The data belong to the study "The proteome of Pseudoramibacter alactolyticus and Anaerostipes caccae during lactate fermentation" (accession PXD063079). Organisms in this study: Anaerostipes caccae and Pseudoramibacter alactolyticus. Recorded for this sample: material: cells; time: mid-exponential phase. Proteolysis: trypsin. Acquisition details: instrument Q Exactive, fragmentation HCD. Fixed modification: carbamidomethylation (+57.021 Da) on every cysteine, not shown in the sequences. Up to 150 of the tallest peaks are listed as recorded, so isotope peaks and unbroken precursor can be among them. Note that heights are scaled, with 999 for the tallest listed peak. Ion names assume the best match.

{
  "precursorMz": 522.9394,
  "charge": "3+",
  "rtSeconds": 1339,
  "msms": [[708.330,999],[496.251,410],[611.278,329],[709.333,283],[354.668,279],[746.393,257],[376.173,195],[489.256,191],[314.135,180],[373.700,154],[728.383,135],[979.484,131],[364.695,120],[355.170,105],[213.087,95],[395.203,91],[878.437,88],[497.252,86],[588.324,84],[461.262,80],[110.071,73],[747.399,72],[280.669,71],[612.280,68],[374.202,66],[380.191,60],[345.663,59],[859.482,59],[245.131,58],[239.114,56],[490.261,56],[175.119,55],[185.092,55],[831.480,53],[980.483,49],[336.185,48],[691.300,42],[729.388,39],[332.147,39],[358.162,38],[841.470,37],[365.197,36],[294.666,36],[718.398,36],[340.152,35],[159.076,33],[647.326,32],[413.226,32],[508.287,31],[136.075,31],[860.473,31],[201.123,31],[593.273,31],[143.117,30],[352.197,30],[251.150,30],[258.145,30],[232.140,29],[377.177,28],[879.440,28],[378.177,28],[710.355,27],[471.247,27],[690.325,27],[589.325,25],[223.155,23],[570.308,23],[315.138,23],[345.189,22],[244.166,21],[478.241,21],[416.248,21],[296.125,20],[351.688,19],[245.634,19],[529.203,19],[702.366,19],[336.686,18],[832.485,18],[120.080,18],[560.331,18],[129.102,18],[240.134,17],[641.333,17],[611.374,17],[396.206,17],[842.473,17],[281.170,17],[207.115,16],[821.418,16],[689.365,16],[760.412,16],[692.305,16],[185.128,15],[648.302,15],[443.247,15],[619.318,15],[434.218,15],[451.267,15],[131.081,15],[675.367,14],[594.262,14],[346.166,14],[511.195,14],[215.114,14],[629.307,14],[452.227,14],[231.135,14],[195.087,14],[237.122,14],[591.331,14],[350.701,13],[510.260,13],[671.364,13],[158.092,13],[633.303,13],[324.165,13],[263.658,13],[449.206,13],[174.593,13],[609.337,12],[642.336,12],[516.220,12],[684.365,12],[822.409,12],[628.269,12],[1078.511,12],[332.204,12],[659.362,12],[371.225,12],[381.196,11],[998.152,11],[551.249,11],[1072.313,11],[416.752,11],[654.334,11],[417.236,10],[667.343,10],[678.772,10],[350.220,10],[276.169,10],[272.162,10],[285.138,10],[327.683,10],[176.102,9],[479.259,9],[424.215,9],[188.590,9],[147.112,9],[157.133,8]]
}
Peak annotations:
| m/z | ion |
|---|---|
| 175.12 | y1 +R |
| 232.14 | y2 +G |
| 395.20 | y3 +Y |
| 496.25 | y4 +T |
| 611.28 | y5 +D |
| 708.33 | y6 +P |
| 354.67 | y6++ |
| 821.42 | y7 +L |
| 878.44 | y8 +G |
| 979.48 | y9 +T |
| 239.11 | b2 +HT |
| 376.17 | b3 +H |
| 188.59 | b3++ |
| 489.26 | b4 +I |
| 245.13 | b4++ |
| 588.32 | b5 +V |
| 294.67 | b5++ |
| 345.19 | b6++ +T |
| 746.39 | b7 +G |
| 373.70 | b7++ |
| 859.48 | b8 +L |
| 158.09 | y1-NH3 |
| 215.11 | y2-NH3 |
| 478.24 | y4-H2O |
| 593.27 | y5-H2O |
| 690.33 | y6-H2O |
| 691.30 | y6-NH3 |
| 345.66 | y6-H2O++ |
| 358.16 | b3-H2O |
| 471.25 | b4-H2O |
| 570.31 | b5-H2O |
| 671.36 | b6-H2O |
| 336.19 | b6-H2O++ |
| 728.38 | b7-H2O |
| 364.70 | b7-H2O++ |
| 841.47 | b8-H2O |
| 461.26 | a4 |
| 560.33 | a5 |
| 718.40 | a7 |
| 831.48 | a8 |
| 131.08 | internal TG-CO |
| 159.08 | internal TG |
| 185.09 | internal PD-CO |
| 201.12 | internal VT |
| 213.09 | internal PD |
| 223.16 | internal HI-CO |
| 240.13 | internal VTG-H2O |
| 251.15 | internal HI |
| 258.15 | internal VTG |
| 272.16 | internal TGL |
| 296.13 | internal PDT-H2O |
| 314.14 | internal PDT |
| 350.22 | internal HIV |
| 352.20 | internal THI |
| 451.27 | internal THIV |
| 110.07 | imm. H |
| 136.08 | imm. Y |
| 245.63 | b4++ isotope |
| 315.14 | internal PDT isotope |
| 336.69 | b6-H2O++ isotope |
| 346.17 | y6-H2O++ isotope |
| 355.17 | y6++ isotope |
| 365.20 | b7-H2O++ isotope |
| 374.20 | b7++ isotope |
| 377.18 | b3 isotope |
| 396.21 | y3 isotope |
| 490.26 | b4 isotope |
| 497.25 | y4 isotope |
| 589.33 | b5 isotope |
| 612.28 | y5 isotope |
| 692.31 | y6-NH3 isotope |
| 709.33 | y6 isotope |
| 729.39 | b7-H2O isotope |
| 747.40 | b7 isotope |
| 832.49 | a8 isotope |
| 842.47 | b8-H2O isotope |
| 879.44 | y8 isotope |
| 980.48 | y9 isotope |
Best hit: HTHIVTGLPDTYGR
Confidence: confident, 99%
Elemental formula: C69H107N21O21; Theoretical neutral mass: 1565.7950 Da; Intensity explained: 83%; Bond coverage: 12 of 13; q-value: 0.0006; Source protein: Formate acetyltransferase (pflB, E6MHQ6); Taxon: Pseudoramibacter alactolyticus; Neutral mass: 1565.796 Da